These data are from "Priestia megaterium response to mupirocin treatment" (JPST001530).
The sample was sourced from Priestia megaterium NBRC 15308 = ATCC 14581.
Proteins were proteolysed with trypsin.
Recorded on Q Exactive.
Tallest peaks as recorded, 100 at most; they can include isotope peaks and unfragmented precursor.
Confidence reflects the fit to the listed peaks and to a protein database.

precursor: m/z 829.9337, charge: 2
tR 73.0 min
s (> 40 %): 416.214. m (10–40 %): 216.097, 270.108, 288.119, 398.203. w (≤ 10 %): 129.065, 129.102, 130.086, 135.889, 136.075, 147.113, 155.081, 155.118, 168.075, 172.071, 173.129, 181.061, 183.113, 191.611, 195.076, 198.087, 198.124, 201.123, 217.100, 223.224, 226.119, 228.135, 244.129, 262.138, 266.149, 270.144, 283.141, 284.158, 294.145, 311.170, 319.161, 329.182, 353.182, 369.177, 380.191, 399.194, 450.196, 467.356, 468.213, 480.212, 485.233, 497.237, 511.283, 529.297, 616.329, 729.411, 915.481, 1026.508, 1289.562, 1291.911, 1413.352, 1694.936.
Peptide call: TNLSSLQGEISIPGDK
Confidence in the match: 99%
Alternatives: none close
Mods: none
Elemental formula: C70H119N19O27
Monoisotopic mass: 1657.8523 Da
Precursor mass error: +0.3 ppm
Explained intensity: 77%
Cleavages seen: 10 of 15
Protein: 3-phosphoshikimate 1-carboxyvinyltransferase (aroA, A0A0B6AIK1)
Position in protein: 8-23
Precursor neutral mass: 1657.853 Da
Residues the ladder does not order: T1-N2, S5-L6, G8-E9, I10-S11, I12-P13
Fragment annotation: [(129.102, "y1-H2O"), (130.086, "y1-NH3"), (147.113, "y1"), (155.081, "int. PG"), (173.129, "int. LS-CO"), (183.113, "int. LS-H2O"), (198.087, "b2-H2O"), (201.123, "int. LS"), (216.097, "b2"), (217.100, "b2 13C"), (228.135, "int. NL"), (244.129, "y2-H2O"), (262.138, "y2"), (270.108, "int. PGD"), (311.170, "b3-H2O"), (319.161, "y3"), (329.182, "b3"), (398.203, "b4-H2O"), (416.214, "b4"), (485.233, "b5-H2O"), (511.283, "y5-H2O"), (529.297, "y5"), (616.329, "b6"), (729.411, "y7"), (915.481, "y9"), (1026.508, "b10-NH3")]